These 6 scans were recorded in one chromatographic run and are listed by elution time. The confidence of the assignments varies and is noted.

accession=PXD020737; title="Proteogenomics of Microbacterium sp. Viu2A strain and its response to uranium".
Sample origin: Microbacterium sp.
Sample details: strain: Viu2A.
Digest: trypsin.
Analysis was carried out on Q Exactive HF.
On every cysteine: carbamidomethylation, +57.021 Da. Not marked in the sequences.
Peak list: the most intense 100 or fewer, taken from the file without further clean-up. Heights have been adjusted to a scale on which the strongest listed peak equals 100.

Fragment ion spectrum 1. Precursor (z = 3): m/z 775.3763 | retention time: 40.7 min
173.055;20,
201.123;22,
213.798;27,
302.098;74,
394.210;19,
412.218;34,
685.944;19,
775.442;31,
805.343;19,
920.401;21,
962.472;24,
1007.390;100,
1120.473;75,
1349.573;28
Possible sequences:
1) GDEVTGVIRNPEHSSDVEAGGAK, 60%
2) other, 40%
Fragment matches: 173.055 b2, 201.123 y2-NH3, 302.098 b3, 962.472 y19^2+

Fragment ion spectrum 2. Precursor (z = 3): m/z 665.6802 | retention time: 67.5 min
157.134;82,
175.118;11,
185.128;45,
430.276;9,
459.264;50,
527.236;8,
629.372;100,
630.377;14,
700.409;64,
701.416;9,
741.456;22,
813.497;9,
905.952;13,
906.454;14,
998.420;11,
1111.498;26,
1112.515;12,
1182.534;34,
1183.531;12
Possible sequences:
1) ALAENPRDEDALAGLGQVR, 90%
Fragment matches: 157.134 a2, 175.118 y1, 185.128 b2, 459.264 y4, 629.372 y6, 630.377 y6 isotope, 700.409 y7, 701.416 y7 isotope, 813.497 y8, 905.952 y17^2+, 906.454 y17^2+ isotope, 1111.498 b10, 1182.534 b11, 1183.531 b11 isotope

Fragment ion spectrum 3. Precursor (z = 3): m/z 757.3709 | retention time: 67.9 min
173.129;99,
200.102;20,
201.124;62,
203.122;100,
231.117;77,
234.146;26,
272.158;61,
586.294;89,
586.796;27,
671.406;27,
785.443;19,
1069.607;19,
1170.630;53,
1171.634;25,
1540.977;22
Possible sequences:
1) SLAAQVDADLDPEQTAEANRR, 60%
2) other, 40%
Fragment matches: 173.129 a2, 200.102 internal-AQ, 201.124 b2, 272.158 b3, 586.294 y10^2+, 586.796 y10^2+ isotope

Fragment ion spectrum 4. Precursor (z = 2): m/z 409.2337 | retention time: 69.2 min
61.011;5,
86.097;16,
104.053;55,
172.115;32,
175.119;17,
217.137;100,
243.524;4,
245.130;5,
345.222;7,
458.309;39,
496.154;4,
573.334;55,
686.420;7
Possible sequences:
1) MIDLGLR, 50%
2) MIDIGIR, 50%
Fragment matches (first sequence): 86.097 immonium L/I, 104.053 immonium M, 175.119 y1, 217.137 a2, 245.130 b2, 345.222 y3, 458.309 y4, 573.334 y5, 686.420 y6

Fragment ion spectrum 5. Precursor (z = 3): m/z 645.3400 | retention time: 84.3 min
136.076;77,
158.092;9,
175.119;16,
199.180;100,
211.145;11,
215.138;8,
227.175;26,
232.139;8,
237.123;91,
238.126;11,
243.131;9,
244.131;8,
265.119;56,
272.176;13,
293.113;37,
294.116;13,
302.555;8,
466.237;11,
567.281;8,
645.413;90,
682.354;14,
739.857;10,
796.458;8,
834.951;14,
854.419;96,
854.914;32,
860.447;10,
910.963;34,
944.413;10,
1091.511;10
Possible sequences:
1) ILGTADAALADRVEEYAR, 90%
Fragment matches: 136.076 immonium Y, 158.092 y1-NH3, 175.119 y1, 199.180 a2, 227.175 b2, 265.119 internal-EY-CO, 293.113 internal-EY, 294.116 internal-EY isotope, 682.354 y12^2+, 739.857 y13^2+, 854.419 y16^2+, 854.914 y16^2+ isotope, 910.963 y17^2+, 1091.511 y9-NH3

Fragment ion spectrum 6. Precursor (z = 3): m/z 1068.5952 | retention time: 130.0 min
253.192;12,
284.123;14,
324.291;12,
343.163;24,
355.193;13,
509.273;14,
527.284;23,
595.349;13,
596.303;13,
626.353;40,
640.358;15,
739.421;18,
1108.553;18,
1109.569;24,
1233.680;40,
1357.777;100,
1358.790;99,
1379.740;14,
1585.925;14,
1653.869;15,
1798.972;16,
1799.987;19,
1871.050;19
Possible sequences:
1) LALGGDLVPDAVNVAGGVIDPYVRPGISLVEK, 60%
2) other, 40%
Fragment matches: 284.123 internal-PDA, 355.193 internal-PGIS, 509.273 b6-H2O, 527.284 b6, 596.303 internal-PDAVNV, 640.358 b7, 739.421 b8, 1357.777 y12, 1358.790 y12 isotope, 1585.925 y14, 1798.972 y17, 1799.987 y17 isotope